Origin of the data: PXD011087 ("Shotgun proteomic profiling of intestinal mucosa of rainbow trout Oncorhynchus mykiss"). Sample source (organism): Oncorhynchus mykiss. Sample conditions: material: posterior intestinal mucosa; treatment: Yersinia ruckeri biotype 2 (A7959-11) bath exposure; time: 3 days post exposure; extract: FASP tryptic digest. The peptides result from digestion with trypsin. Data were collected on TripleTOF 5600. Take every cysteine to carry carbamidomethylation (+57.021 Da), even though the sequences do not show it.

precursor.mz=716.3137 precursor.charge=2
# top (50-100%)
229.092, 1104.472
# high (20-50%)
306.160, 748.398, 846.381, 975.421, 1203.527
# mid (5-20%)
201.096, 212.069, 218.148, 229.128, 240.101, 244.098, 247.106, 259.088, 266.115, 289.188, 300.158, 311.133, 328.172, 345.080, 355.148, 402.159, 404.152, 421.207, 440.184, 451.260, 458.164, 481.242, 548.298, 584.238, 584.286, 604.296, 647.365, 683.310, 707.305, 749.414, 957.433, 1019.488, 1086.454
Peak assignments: 1104.472 is y(8)+ | 229.092 is b(2)+ | 975.421 is y(7)+ | 306.160 is y(2)+ | 846.381 is y(6)+ | 1203.527 is y(9)+ | 683.310 is y(5)+ | 212.069 is b(2)-NH3+ | 311.133 is b(3)-NH3+ | 584.238 is y(4)+ | 440.184 is b(4)-NH3+ | 404.152 is y(3)-NH3+ | 201.096 is a(2)+ | 1086.454 is y(8)-H2O+ | 707.305 is precursor-H2O++
Match: NNVEEYVYDMR
How sure: 0.99
Molecular formula: C61H90N16O22S | Mass error: -0.5 ppm | Share of listed intensity explained: 64% | Bonds covered: 7 of 10 | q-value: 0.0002 | Order taken from the database: Y8-D9, M10-R11